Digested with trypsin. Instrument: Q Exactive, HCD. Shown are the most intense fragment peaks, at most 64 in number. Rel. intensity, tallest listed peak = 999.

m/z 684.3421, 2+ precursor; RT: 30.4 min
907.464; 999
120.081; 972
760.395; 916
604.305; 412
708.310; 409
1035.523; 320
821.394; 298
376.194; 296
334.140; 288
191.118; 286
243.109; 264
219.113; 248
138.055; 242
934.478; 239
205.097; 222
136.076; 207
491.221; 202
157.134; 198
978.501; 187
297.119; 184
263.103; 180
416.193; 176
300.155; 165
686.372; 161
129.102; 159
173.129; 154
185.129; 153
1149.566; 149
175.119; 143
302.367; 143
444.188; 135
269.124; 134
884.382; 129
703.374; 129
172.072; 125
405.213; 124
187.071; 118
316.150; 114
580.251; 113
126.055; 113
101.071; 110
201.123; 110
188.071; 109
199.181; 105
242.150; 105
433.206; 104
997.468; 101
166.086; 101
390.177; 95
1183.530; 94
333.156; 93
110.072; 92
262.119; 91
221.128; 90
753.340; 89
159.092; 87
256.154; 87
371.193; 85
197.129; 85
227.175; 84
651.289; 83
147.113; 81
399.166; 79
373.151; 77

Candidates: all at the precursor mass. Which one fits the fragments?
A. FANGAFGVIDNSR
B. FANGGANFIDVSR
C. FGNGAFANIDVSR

FANGAFGVIDNSR, labeled A.

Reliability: secure
What each peak is:
175.119	y1+ +R
376.194	y3+ +NS
491.221	y4+ +D
604.305	y5+ +I
703.374	y6+ +V
760.395	y7+ +G
907.464	y8+ +F
978.501	y9+ +A
1035.523	y10+ +G
1149.566	y11+ +N
219.113	b2+ +FA
333.156	b3+ +N
390.177	b4+ +G
373.151	b4-NH3+
444.188	b5-NH3+
191.118	a2+
172.072	internal NG
205.097	internal FG
243.109	internal ANG
120.081	immonium F